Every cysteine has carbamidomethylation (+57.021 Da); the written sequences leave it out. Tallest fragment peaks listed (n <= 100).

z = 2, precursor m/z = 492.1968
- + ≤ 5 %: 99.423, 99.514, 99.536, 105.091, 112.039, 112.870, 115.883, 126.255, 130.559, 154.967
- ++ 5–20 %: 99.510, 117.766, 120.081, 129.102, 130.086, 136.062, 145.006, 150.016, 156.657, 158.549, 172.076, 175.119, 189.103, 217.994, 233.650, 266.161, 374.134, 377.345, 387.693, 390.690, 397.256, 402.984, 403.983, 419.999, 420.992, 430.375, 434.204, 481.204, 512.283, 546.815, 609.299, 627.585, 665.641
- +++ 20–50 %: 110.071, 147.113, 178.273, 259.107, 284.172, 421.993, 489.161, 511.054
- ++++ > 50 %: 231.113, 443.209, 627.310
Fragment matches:
147.113,y1 +K
284.172,y2 +H
397.256,y3 +L
512.283,y4 +D
627.310,y5 +D
387.693,y6^2+ +F
129.102,y1-18
130.086,y1-17
266.161,y2-18
609.299,y5-18
259.107,b2-98
374.134,b3-98
489.161,b4-98
443.209,precursor-98^2+
481.204,internal DDLH
110.071,immonium H
120.081,immonium F
Rank 1: (+42.01)-S(+79.97)FDDLHK (prob. 99%)
Mods: acetylation on the N-terminus and phosphorylation on S1; Molecular formula: C40H59N10O17P; Monoisotopic mass: 982.3797 Da; Bonds covered: 6 of 6; Precursor neutral mass: 982.379 Da; Order taken from the database: none

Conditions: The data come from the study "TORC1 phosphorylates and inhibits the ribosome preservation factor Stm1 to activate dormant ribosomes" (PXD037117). Species in the dataset: Saccharomyces cerevisiae and Homo sapiens. Sample details: extract: phosphopeptides (Fe(III)-IMAC enrichment). Acquisition was done on Orbitrap Fusion Lumos.